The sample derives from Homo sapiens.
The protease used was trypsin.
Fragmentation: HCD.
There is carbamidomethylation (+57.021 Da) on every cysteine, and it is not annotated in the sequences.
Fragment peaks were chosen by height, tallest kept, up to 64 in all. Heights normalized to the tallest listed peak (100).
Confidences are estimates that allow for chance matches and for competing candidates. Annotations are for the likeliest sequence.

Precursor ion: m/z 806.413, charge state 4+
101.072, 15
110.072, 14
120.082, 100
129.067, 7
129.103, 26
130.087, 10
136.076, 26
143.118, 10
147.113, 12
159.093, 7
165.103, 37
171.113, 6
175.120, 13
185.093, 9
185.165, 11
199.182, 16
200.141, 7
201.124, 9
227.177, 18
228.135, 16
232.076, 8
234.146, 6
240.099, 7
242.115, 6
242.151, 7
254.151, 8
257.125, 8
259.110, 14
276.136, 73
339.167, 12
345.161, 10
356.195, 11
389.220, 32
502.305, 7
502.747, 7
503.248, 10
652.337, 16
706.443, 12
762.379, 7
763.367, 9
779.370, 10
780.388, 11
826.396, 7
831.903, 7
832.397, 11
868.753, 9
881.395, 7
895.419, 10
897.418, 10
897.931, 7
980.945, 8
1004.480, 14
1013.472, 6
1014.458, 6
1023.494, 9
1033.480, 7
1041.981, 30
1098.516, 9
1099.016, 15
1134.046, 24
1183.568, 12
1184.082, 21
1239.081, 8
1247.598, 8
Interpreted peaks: y1 +K at 147.113 | y2 +S at 234.146 | y6 at 652.337 | y7 +Q at 780.388 | y8 +D at 895.419 | y9 +K at 1023.494 | y13 2+ at 763.367 | y14 2+ +H at 831.903 | y15 2+ +M at 897.418 | y17 2+ +TM at 1013.472 | y18 2+ +G at 1041.981 | y19 2+ +L at 1098.516 | y20 2+ +A at 1134.046 | y21 2+ +V at 1183.568 | y22 2+ +Q at 1247.598 | b2 +FQ at 276.136 | b3 +L at 389.220 | b4 +L at 502.305 | y1-H2O at 129.103 | y1-NH3 at 130.087 | y7-H2O at 762.379 | y9-H2O 2+ at 503.248 | y18-NH3 2+ at 1033.480 | y22-NH3 2+ at 1239.081 | b2-NH3 at 259.110 | internal-VA-CO at 143.118 | internal-VA at 171.113 | internal-PS at 185.093 | internal-LL-CO at 199.182 | internal-VQ-CO at 200.141 | internal-LL at 227.177 | internal-VQ at 228.135 | internal-QL at 242.151 | internal-QQ at 257.125 | internal-VQQ at 356.195 | immonium Q at 101.072 | immonium H at 110.072 | immonium F at 120.082 | immonium Y at 136.076 | y19 2+ iso1 at 1099.016
Sequences that fit:
#1 FQLLVQQVALGTMMHCQTLKDQPSAYSK (99%)
Modifications: only the fixed ones; Molecular formula: C141H228N38O42S3; Theoretical neutral mass: 3221.6035 Da; Share of listed intensity explained: 72%; Cleavages seen: 18 of 27; Protein: Elongation factor Ts, mitochondrial (TSFM, P43897); Residues: 134-161; Taxon: Homo sapiens; Order not fixed by the main ion series: F1-Q2, V5-Q6, T12-M13, C16-L19, P23-Y26